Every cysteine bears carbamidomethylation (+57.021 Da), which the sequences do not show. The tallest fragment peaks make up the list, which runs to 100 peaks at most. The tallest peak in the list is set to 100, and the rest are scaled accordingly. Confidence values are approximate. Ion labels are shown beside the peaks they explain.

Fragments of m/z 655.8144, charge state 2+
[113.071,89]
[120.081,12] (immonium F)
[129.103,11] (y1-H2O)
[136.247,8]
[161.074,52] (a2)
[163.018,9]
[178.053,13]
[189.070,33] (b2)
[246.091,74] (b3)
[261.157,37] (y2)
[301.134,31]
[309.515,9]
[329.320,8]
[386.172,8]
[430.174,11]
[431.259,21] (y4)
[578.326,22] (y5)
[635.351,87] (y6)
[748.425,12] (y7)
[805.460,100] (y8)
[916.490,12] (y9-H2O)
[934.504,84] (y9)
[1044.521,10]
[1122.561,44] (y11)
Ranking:
  GMGMEGIGFGINK	secure
Chemical formula: C56H91N15O17S2
Monoisotopic mass: 1309.6159 Da
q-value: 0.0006
From protein: Heterogeneous nuclear ribonucleoprotein M (HNRNPM, P52272)
Residues: 333-345
Termini: one end was not made by the enzyme
Residues whose order the peaks leave open: G1-M2, G10-I11, N12-K13

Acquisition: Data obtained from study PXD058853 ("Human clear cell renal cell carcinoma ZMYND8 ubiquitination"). The sample under study is from Homo sapiens. Experimental condition: strain: HEK293T; material: cell lysate immunoprecipitate; genotype: overexpression of tagged ZMYND8, ubiquitin and SPOP. Proteins were proteolysed with trypsin. The mass spectrometer used for acquisition was LTQ Orbitrap Elite. The software merged each recognised isotope cluster into one peak at charge 1.